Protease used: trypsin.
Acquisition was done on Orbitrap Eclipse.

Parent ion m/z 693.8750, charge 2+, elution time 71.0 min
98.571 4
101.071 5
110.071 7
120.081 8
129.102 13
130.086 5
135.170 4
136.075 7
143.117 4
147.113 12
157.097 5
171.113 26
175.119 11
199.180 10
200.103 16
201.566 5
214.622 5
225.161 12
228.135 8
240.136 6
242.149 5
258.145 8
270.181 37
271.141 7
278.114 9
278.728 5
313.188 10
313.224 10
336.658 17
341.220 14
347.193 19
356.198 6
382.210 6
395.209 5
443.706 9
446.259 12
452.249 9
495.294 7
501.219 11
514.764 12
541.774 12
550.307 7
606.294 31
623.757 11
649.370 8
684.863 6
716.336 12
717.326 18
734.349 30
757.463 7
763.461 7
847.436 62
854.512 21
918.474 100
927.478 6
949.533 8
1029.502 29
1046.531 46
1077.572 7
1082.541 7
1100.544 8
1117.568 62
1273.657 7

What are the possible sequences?
- LGVAQALQC[Carbamidomethyl]VAEK (0.99)

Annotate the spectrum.
immonium Q 101.071, y1-H2O 129.102, y1-NH3 130.086, a2 143.117, y1 147.113, int GV 157.097, b2 171.113, int AQ 200.103, int GVA 228.135, int LQ 242.149, y2-H2O 258.145, b3 270.181, int AQA 271.141, int QAL 313.188, a4 313.224, b4 341.220, y3 347.193, y4 446.259, b5-NH3 452.249, y9-H2O++ 514.764, y5 606.294, p-H2O++ 684.863, y6-H2O 716.336, y6-NH3 717.326, y6 734.349, y7 847.436, y8 918.474, y9-NH3 1029.502, y9 1046.531, y10-NH3 1100.544, y10 1117.568, y12 1273.657